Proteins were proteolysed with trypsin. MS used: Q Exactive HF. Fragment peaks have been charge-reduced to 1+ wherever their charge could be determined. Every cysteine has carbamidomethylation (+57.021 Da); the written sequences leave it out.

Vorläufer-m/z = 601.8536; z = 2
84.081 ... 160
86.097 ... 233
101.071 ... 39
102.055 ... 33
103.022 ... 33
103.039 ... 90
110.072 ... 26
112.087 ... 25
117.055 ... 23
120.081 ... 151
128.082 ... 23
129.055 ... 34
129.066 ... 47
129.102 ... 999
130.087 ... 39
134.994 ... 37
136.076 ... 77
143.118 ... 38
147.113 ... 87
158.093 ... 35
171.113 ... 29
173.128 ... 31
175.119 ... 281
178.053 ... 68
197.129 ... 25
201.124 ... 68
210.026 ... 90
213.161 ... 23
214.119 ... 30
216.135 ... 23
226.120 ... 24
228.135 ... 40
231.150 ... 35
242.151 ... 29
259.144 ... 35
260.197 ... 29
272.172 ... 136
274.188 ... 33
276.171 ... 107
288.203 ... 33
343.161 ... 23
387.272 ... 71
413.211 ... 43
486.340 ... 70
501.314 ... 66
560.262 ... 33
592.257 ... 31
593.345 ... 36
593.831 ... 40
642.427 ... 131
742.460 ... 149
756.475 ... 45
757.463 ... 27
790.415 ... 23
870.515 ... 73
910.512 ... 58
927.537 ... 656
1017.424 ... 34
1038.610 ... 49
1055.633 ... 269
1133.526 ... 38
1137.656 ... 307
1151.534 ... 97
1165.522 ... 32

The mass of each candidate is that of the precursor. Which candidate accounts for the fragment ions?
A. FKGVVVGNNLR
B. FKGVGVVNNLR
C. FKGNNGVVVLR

C: FKGNNGVVVLR.

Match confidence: very high, 99%
Assignments:
ion	m/z
imm(K-NH3)	84.081
imm(L/I)	86.097
imm(R-NH3)	112.087
imm(F)	120.081
y1-NH3+	158.093
y1+	175.119
int(VL)	213.161
b2-NH3+	259.144
b2+	276.171
y2+	288.203
y3+	387.272
y4+	486.340
precursor-NH3++	593.345
y6+	642.427
y7+	756.475
y8+	870.515
y9-NH3+	910.512
y9+	927.537
y10-NH3+	1038.610
y10+	1055.633